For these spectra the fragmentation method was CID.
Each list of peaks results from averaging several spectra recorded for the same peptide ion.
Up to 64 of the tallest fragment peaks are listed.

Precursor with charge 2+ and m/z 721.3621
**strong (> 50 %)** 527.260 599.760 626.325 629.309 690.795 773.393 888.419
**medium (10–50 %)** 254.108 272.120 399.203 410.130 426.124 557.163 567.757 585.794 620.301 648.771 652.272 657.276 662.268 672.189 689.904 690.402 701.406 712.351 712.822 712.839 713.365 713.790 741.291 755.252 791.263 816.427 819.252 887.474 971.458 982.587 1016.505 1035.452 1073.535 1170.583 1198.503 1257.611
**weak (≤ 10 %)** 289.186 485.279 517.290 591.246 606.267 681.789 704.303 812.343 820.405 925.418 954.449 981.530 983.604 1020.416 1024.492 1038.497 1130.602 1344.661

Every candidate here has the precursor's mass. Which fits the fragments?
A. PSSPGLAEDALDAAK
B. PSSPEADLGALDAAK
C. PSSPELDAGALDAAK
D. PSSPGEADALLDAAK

Answer: D, PSSPGEADALLDAAK.

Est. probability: 0.99
What each peak is:
289.19,y3
517.29,y5
701.41,y7
816.43,y8
887.47,y9
1016.51,y10
1073.54,y11
1170.58,y12
585.79,y12^2+
1257.61,y13
629.31,y13^2+
1344.66,y14
272.12,b3
741.29,b8
812.34,b9
925.42,b10
1038.50,b11
620.30,y13-18^2+
254.11,b3-18
712.35,prec-18^2+
712.84,prec-17^2+